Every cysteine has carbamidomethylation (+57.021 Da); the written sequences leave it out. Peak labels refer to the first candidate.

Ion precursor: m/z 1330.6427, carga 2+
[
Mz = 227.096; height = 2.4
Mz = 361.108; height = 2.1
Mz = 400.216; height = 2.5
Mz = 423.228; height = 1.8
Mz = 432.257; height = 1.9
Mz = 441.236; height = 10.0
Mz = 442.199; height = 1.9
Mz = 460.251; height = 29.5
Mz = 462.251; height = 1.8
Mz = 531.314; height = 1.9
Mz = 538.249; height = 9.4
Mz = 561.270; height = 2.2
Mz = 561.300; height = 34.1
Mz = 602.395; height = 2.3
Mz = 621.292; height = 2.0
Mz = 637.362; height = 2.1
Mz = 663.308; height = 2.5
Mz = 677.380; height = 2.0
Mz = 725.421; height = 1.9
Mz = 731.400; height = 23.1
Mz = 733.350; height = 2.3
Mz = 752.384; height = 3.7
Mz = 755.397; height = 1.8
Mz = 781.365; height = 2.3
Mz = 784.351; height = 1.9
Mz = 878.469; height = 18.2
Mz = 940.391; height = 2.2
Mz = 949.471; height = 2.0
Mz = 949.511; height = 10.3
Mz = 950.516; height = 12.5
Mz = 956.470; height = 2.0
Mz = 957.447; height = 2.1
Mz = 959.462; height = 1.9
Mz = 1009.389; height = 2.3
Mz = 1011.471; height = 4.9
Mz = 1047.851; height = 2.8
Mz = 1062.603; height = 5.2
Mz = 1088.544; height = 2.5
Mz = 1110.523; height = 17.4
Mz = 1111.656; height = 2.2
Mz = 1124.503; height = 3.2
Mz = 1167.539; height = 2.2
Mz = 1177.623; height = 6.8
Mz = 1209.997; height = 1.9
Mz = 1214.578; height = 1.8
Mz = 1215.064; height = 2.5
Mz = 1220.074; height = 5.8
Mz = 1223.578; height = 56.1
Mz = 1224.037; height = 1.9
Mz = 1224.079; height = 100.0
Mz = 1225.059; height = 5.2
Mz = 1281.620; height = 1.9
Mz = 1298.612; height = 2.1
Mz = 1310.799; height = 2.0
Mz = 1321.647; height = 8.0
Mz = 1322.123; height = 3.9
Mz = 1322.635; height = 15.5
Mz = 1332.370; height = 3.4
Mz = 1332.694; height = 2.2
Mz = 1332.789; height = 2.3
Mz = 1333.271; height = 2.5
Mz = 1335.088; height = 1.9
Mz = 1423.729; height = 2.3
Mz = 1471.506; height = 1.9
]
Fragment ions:
423.23  b4-H2O
441.24  b4
460.25  y4
538.25  int PEPVD
561.30  y5
637.36  b6
731.40  y7
752.38  b7
878.47  y8
949.51  y9
1062.60  y10
1110.52  y20²⁺
1124.50  b10
1177.62  y11
1214.58  y22-H2O²⁺
1215.06  y22-NH3²⁺
1223.58  y22²⁺
1224.08  y22²⁺ iso1
1321.65  parent-H2O²⁺
1322.12  parent-NH3²⁺
Proposed peptides:
  TLPEPVDEENDMLDLAFGLTPTSR | very strong
Chemical formula: C115H182N28O42S; Monoisotopic mass: 2659.2687 Da; Bonds covered: 12 of 23; Precursor neutral mass: 2659.271 Da

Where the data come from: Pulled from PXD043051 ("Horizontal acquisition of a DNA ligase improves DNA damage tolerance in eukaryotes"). Derived from Adineta vaga. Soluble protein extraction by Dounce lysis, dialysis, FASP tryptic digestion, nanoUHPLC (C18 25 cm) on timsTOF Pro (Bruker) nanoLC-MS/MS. Sample conditions: material: whole animal soluble protein extract. The digesting enzyme was trypsin. Mass spectrometer used: timsTOF Pro.